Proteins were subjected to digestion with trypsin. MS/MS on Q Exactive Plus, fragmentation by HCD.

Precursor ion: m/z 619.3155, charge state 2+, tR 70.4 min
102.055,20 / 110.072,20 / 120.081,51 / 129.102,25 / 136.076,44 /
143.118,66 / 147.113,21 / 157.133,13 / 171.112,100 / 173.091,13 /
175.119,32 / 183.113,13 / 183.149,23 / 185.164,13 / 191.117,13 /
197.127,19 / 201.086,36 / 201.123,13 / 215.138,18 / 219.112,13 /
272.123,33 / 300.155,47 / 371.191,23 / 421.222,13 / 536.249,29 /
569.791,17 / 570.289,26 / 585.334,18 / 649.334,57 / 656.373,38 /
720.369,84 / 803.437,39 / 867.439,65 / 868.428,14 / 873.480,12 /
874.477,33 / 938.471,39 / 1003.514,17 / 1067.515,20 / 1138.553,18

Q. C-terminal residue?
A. Arginine (R)

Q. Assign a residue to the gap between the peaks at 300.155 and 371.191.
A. With a residue mass of 71.037, alanine (A) matches the gap of 71.036.

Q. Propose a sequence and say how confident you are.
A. {"VAEAFALDM(+15.99)VR": "99%"}

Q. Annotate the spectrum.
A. 175.119: y1 | 421.222: y3 | 536.249: y4 | 649.334: y5 | 720.369: y6 | 867.439: y7 | 938.471: y8 | 1067.515: y9 | 1138.553: y10 | 171.112: b2 | 300.155: b3 | 371.191: b4 | 585.334: y5-CH4SO | 656.373: y6-CH4SO | 803.437: y7-CH4SO | 874.477: y8-CH4SO | 1003.514: y9-CH4SO | 143.118: a2 | 173.091: internal-AE-CO | 191.117: internal-AF-CO | 201.086: internal-AE | 219.112: internal-AF | 272.123: internal-AEA | 102.055: imm. E | 120.081: imm. F

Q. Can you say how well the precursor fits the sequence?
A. The theoretical value, m/z 619.3159, yields a relative error of -0.7 ppm.